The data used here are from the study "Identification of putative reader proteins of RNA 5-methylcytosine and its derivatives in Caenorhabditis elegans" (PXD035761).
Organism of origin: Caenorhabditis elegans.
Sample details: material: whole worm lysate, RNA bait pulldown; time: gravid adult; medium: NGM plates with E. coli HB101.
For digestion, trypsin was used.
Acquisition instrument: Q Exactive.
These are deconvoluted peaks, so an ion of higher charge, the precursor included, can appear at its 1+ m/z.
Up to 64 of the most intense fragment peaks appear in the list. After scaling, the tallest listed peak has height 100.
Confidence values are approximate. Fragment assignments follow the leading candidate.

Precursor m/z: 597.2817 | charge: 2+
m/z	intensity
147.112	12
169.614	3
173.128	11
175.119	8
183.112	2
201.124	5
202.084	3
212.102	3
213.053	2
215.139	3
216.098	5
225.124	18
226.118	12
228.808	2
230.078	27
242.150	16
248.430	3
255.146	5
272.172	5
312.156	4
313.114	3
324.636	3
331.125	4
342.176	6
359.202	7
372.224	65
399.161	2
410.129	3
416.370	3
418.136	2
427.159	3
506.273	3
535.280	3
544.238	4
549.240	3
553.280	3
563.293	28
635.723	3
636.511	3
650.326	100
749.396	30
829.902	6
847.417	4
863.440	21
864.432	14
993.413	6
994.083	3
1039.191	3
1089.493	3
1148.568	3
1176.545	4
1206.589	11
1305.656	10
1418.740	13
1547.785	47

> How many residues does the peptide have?
Its length is 11 residues.

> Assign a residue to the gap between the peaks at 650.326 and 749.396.
The difference is 99.070, which corresponds to valine (V), residue mass 99.068.

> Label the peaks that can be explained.
y1 +R 175.119, y2 +P 272.172, y3 +S 359.202, y4 +F 506.273, y5 +G 563.293, y6 +S 650.326, y7 +V 749.396, y8 +N 863.440, b2 +DN 230.078, b3 +T 331.125, b5 +NV 544.238, y2-NH3 255.146, y3-NH3 342.176, b2-NH3 213.053, b3-H2O 313.114, b4-H2O 427.159, a2 202.084, int NT 216.098

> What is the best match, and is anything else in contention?
DNTNVSGFSPR
Confidence in the match: almost certain, 99%

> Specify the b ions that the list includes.
b2, b3 and b5.

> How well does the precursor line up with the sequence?
The calculated m/z equals 597.2809; accordingly, the error equals +1.3 ppm.

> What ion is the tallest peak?
The ion at m/z 650.326 is y6, corresponding to the last 6 residues (SGFSPR), charge 1+.

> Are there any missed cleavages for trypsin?
No, none.